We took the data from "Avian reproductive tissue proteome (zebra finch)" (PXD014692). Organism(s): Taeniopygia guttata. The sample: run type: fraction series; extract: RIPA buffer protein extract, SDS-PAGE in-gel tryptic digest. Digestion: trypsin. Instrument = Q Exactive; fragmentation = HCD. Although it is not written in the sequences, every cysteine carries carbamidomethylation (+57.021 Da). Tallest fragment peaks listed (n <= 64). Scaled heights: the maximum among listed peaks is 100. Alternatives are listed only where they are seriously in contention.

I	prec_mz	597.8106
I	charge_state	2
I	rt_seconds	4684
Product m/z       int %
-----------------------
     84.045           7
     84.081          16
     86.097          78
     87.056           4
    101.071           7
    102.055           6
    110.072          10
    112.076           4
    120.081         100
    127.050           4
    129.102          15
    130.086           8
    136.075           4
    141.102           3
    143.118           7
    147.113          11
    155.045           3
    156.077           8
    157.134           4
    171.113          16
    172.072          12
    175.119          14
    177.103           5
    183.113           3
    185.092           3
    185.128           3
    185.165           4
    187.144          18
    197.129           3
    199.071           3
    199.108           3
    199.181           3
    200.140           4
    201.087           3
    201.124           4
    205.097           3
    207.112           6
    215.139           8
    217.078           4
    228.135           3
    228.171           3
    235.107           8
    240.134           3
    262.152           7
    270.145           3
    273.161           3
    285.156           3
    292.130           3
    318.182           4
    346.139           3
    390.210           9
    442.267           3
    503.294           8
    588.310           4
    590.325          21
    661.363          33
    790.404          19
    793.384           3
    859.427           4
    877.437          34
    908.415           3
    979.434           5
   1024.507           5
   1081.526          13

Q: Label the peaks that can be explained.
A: 175.119 = y1 +R, 262.152 = y2 +S, 390.210 = y3 +Q, 503.294 = y4 +L, 590.325 = y5 +S, 661.363 = y6 +A, 790.404 = y7 +E, 877.437 = y8 +S, 1024.507 = y9 +F, 1081.526 = y10 +G, 171.113 = b2 +LG, 318.182 = b3 +F, 859.427 = y8-H2O, 143.118 = a2, 177.103 = int. GF-CO, 183.113 = int. SL-H2O, 201.087 = int. EA, 201.124 = int. SL, 205.097 = int. GF, 207.112 = int. FS-CO, 235.107 = int. FS, 292.130 = int. GFS, 84.045 = imm(E-H2O), 86.097 = imm(L/I), 101.071 = imm(Q), 102.055 = imm(E), 120.081 = imm(F)

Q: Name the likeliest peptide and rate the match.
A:
  LGFSEASLQSR (prob. 0.99)

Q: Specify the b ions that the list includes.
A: b2 and b3.

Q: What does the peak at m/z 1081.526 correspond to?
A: At m/z 1081.526 the ion is y10, which denotes the last 10 residues (GFSEASLQSR), charge 1+.